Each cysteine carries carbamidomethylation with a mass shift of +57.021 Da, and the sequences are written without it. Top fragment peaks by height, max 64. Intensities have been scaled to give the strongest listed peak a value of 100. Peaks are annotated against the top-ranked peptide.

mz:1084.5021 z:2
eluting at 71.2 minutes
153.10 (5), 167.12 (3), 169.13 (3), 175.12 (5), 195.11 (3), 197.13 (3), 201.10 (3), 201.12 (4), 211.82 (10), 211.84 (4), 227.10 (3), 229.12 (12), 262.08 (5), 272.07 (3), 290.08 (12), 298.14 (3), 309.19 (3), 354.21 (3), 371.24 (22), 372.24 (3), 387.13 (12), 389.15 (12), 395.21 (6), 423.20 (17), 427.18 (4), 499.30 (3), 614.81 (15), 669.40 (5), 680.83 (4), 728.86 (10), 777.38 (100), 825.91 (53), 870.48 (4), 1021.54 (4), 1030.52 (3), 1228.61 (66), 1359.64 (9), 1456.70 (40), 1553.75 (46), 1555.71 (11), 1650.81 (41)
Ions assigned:
- 175.12: y1 +R
- 371.24: y3 +PV
- 499.30: y4 +Q
- 669.40: y6 +GL
- 870.48: y8 +SN
- 1030.52: y9 +C
- 1228.61: y11 +PT
- 614.81: y11²⁺
- 1359.64: y12 +M
- 1456.70: y13 +P
- 728.86: y13²⁺
- 1553.75: y14 +P
- 777.38: y14²⁺
- 1650.81: y15 +P
- 825.91: y15²⁺
- 229.12: b2 +VE
- 389.15: b3 +C
- 354.21: y3-NH3
- 201.12: a2
- 167.12: internal PP-CO
- 169.13: internal PV-CO
- 195.11: internal PP
- 197.13: internal PV
- 227.10: internal EP
- 262.08: internal TC
- 272.07: internal EC-H2O
- 290.08: internal EC
- 387.13: internal CEP
- 423.20: internal PPPM
- 372.24: y3+i
Ranked matches:
  VECEPPPMPTCSNGLQPVR, 99%
Modified residues: only the fixed ones | Calculated mass: 2166.9860 Da | Intensity explained: 90% | Bonds covered: 13 of 18 | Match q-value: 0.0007 | Neutral mass: 2166.990 Da | Residues the ladder does not order: V1-E2, P9-T10, S12-N13, G14-L15, P17-V18

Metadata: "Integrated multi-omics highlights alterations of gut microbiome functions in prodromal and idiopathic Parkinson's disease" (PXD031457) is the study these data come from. Multi-omics study (metagenomics, metatranscriptomics, metabolomics and metaproteomics) of fecal microbiomes from people with Parkinson's disease, people with idiopathic REM sleep behaviour disorder (a prodrome of Parkinson's disease) and healthy controls. These runs are label-free metaproteomics of stool samples, aimed at functional differences of the gut microbiome between the groups. Fecal proteins reduced (DTT), alkylated (iodoacetamide), SP3 bead clean-up, trypsin digestion, two peptide elution fractions; nanoLC on Acclaim PepMap C18 coupled via TriVersa NanoMate to Q Exactive HF, full MS 350-1550 m/z at 120,000 resolution, label-free. Proteolysis: trypsin. The experiment used Q Exactive HF as its mass spectrometer.